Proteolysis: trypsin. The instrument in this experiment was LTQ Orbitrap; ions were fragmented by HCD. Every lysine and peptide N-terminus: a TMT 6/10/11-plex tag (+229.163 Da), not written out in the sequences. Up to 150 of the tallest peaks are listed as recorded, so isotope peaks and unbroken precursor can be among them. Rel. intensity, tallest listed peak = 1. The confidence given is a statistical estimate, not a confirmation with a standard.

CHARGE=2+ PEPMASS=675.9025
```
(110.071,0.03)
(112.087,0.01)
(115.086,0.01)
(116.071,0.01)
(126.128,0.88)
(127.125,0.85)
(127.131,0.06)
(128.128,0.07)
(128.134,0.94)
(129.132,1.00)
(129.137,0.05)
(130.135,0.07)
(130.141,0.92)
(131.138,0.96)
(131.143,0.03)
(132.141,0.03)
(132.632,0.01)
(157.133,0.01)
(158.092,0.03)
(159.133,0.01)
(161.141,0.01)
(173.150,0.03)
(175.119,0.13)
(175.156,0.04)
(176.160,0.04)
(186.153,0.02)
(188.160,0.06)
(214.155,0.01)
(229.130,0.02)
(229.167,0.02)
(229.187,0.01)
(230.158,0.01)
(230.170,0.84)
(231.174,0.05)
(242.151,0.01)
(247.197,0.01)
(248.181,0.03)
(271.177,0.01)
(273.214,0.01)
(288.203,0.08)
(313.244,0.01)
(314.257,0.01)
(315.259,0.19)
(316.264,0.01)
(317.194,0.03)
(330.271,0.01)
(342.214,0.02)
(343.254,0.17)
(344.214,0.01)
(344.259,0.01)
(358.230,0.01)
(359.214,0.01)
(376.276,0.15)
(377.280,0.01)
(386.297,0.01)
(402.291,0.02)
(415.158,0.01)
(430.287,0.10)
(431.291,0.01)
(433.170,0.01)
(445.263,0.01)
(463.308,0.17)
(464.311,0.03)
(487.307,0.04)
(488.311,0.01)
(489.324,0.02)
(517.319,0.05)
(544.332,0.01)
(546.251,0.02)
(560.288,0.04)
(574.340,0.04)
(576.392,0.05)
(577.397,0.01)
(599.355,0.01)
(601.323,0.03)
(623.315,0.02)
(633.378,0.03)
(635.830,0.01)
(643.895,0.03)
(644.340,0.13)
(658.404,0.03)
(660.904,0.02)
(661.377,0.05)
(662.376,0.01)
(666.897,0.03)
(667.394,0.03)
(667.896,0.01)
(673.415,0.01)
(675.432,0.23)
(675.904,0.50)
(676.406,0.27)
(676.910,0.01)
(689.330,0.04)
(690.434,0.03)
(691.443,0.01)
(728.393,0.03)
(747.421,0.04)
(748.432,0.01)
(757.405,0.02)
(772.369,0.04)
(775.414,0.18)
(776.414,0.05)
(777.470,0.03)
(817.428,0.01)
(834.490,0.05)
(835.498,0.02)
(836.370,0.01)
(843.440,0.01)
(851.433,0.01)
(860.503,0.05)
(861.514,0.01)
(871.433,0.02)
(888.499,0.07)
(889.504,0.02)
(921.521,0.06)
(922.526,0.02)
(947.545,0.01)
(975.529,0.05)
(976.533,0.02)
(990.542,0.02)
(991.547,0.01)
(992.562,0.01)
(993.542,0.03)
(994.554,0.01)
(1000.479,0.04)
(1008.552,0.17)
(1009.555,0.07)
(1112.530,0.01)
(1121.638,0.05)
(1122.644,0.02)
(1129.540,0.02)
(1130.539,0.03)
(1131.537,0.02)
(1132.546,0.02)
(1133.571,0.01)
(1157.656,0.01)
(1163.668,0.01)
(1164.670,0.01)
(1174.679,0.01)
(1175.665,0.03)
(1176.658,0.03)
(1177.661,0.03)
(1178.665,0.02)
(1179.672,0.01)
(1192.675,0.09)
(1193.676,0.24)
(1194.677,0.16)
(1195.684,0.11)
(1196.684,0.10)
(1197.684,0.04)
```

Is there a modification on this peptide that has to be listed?
No, none to report.

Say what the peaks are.
376.276 -> y1 +K; 463.308 -> y2 +S; 576.392 -> y3 +I; 690.434 -> y4 +N; 777.470 -> y5 +S; 834.490 -> y6 +G; 921.521 -> y7 +S; 1008.552 -> y8 +S; 343.254 -> b1 +I; 430.287 -> b2 +S; 517.319 -> b3 +S; 574.340 -> b4 +G; 661.377 -> b5 +S; 775.414 -> b6 +N; 888.499 -> b7 +I; 975.529 -> b8 +S; 673.415 -> y4-NH3; 990.542 -> y8-H2O; 757.405 -> b6-H2O; 315.259 -> a1; 402.291 -> a2; 489.324 -> a3; 633.378 -> a5; 747.421 -> a6; 860.503 -> a7; 666.897 -> prec-H2O²⁺; 667.394 -> prec-NH3²⁺; 675.904 -> prec²⁺; 230.170 -> whole tag; 126.128 -> reporter ion; 127.125 -> reporter ion; 127.131 -> reporter ion; 128.128 -> reporter ion; 128.134 -> reporter ion; 129.132 -> reporter ion; 129.137 -> reporter ion; 130.135 -> reporter ion; 130.141 -> reporter ion; 131.138 -> reporter ion; 131.143 -> reporter ion; 132.141 -> reporter ion M+1; 231.174 -> whole tag M+1; 316.264 -> a1 M+1; 344.259 -> b1 M+1; 377.280 -> y1 M+1; 431.291 -> b2 M+1; 464.311 -> y2 M+1; 577.397 -> y3 M+1; 662.376 -> b5 M+1; 667.896 -> prec-NH3²⁺ M+1; 676.406 -> prec²⁺ M+1; 676.910 -> prec²⁺ M+2; 691.443 -> y4 M+1; 776.414 -> b6 M+1; 835.498 -> y6 M+1; 889.504 -> b7 M+1; 922.526 -> y7 M+1; 976.533 -> b8 M+1; 991.547 -> y8-H2O M+1; 1009.555 -> y8 M+1

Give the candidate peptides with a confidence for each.
ISSGSNISK (near certain, 99%)

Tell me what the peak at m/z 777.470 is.
The peak at m/z 777.470 comes from y5, that is, the last 5 residues (SNISK), charge 1+.

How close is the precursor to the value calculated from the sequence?
Referenced to the computed m/z of 675.9033, the error is -1.2 ppm.

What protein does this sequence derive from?
Bifunctional 3'-5' exonuclease/ATP-dependent helicase WRN (WRN, Q14191), residues 1118 to 1126.